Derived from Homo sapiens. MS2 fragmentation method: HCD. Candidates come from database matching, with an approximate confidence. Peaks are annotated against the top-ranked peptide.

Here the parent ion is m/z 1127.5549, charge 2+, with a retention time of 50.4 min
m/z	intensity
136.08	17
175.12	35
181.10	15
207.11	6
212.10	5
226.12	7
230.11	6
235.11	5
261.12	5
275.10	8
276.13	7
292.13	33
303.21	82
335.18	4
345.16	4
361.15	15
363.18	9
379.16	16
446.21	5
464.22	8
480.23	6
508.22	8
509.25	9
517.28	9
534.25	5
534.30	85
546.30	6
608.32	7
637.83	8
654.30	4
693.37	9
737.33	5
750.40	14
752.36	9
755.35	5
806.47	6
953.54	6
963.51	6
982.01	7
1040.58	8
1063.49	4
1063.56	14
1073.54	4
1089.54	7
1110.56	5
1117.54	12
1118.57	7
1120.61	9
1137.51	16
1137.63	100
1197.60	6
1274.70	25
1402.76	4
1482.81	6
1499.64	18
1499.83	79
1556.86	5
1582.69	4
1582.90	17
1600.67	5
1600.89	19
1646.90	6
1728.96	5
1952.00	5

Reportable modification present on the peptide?
No, none to report.

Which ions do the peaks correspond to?
136.08 → Y immonium
175.12 → y1
275.10 → b2-NH3
292.13 → b2
303.21 → y2
361.15 → b3-H2O
363.18 → int. PQH
379.16 → b3
464.22 → int. SFQT
508.22 → b4-H2O
546.30 → y4
637.83 → y10(2+)
654.30 → b5
693.37 → y5
737.33 → b6-H2O
750.40 → y12(2+)
755.35 → b6
806.47 → y6

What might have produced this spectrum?
YQSFQTPQHPSFLFQDKR (99%)

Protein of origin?
Galectin-3-binding protein (LGALS3BP, Q08380), residues 458 to 475.